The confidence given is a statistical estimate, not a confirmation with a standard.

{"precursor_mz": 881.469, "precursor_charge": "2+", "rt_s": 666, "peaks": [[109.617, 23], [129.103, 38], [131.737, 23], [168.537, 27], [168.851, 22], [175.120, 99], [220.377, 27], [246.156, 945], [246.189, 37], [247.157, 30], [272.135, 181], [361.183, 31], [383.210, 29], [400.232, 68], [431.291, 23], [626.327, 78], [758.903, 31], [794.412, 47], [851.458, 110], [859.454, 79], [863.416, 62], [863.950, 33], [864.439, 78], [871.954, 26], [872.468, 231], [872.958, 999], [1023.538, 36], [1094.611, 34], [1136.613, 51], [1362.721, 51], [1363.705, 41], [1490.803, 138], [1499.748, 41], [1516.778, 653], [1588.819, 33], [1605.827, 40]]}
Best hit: RDKPELGVTNYKDAR
Assignment confidence: 99%
Formula: C75H124N24O25 | Share of listed intensity explained: 85% | Cleavages seen: 8 of 14 | From protein: CBS domain-containing protein (MMP1359, Q6LXJ1) | Organism: Methanococcus maripaludis | Precursor neutral mass: 1760.923 Da | Stretches of unproven order: P4-E5, G7-K12
Matched peaks: y1 175.120; y2 246.156; y2 M+1 247.157; b2 272.135; y3 361.183; b3-NH3 383.210; b3 400.232; b5 626.327; b13^2+ 758.903; b14^2+ 794.412; p-H2O^2+ 872.468; p-NH3^2+ 872.958; y9 1023.538; y10 1136.613; y12 1362.721; y13 1490.803; b13-NH3 1499.748; b13 1516.778; y14-NH3 1588.819; y14 1605.827

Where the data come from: Species in the dataset: Nitratidesulfovibrio vulgaris str. Hildenborough and Methanococcus maripaludis S2. Experimental condition: treatment: monoculture; material: whole cells; medium: CCMA medium, anaerobic, 37 °C; time: stationary phase. The protease here was trypsin. Fragment spectra were generated by HCD and measured on Orbitrap Exploris 480.